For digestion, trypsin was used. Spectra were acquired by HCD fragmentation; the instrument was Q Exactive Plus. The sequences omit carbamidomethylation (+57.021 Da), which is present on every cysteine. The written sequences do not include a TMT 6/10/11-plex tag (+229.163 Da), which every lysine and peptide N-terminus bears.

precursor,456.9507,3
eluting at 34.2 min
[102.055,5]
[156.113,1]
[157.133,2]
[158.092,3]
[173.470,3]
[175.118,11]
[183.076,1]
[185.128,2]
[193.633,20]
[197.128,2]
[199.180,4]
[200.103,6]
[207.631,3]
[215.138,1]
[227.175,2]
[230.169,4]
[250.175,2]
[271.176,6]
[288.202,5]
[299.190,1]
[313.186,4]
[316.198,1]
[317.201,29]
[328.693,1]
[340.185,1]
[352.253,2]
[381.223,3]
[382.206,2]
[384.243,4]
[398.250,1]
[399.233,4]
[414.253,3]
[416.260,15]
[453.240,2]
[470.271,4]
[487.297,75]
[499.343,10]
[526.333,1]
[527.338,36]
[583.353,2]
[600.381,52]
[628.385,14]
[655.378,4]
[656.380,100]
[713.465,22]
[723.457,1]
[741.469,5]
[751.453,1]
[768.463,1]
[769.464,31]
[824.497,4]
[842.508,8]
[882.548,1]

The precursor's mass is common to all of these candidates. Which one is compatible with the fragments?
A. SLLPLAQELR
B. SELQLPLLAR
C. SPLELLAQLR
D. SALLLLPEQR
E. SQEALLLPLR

C = SPLELLAQLR.

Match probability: 0.99
Marked peaks: 102.055 (imm. E), 157.133 (internal LA-CO), 158.092 (y1-NH3), 175.118 (y1), 185.128 (internal LA), 199.180 (internal LL-CO), 200.103 (internal AQ), 227.175 (internal LL), 230.169 (whole tag), 271.176 (y2-NH3), 288.202 (y2), 313.186 (internal LAQ), 317.201 (b1), 340.185 (internal PLE), 398.250 (y3-H2O), 399.233 (y3-NH3), 414.253 (b2), 416.260 (y3), 470.271 (y4-NH3), 487.297 (y4), 499.343 (a3), 527.338 (b3), 583.353 (y5-NH3), 600.381 (y5), 628.385 (a4), 656.380 (b4), 713.465 (y6), 741.469 (a5), 751.453 (b5-H2O), 769.464 (b5), 824.497 (y7-H2O), 842.508 (y7), 882.548 (b6)